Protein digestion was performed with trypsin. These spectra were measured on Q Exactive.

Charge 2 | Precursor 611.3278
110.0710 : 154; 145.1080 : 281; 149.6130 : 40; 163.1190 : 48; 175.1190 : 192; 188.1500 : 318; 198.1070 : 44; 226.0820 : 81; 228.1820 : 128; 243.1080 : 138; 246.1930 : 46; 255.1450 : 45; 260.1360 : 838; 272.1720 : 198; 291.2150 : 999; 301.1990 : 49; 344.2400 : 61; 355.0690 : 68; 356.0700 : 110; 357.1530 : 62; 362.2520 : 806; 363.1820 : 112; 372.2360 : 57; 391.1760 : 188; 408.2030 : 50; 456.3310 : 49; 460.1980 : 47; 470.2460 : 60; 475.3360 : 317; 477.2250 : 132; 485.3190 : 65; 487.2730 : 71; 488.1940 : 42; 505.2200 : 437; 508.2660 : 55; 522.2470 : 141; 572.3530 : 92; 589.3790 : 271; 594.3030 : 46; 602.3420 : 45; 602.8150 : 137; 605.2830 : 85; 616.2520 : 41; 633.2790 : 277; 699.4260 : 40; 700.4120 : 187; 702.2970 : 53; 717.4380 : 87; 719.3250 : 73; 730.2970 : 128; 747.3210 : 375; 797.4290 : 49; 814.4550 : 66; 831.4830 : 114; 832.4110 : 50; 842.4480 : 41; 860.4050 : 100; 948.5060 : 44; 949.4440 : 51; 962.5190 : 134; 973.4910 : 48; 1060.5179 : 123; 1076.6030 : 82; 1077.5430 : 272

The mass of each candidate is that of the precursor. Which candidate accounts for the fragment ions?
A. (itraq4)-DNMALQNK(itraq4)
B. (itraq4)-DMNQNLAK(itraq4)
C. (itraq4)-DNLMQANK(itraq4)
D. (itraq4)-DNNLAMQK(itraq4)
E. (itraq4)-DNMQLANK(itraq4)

Candidate B. The number of matched b and y ions is 5 for A, 13 for B, 4 for C, 3 for D and 7 for E.

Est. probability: 99%
Marked peaks:
intact tag	145.1080
internal NQ	243.1080
b1	260.1360
y1	291.2150
y2-18	344.2400
internal NQN	357.1530
y2	362.2520
a2	363.1820
b2	391.1760
y3	475.3360
a3	477.2250
b3-17	488.1940
b3	505.2200
y4-17	572.3530
y4	589.3790
parent-17^2+	602.8150
a4	605.2830
b4-17	616.2520
b4	633.2790
y5-17	700.4120
y5	717.4380
a5	719.3250
b5-17	730.2970
b5	747.3210
y6-17	814.4550
y6	831.4830
a6	832.4110
b6	860.4050
y7	962.5190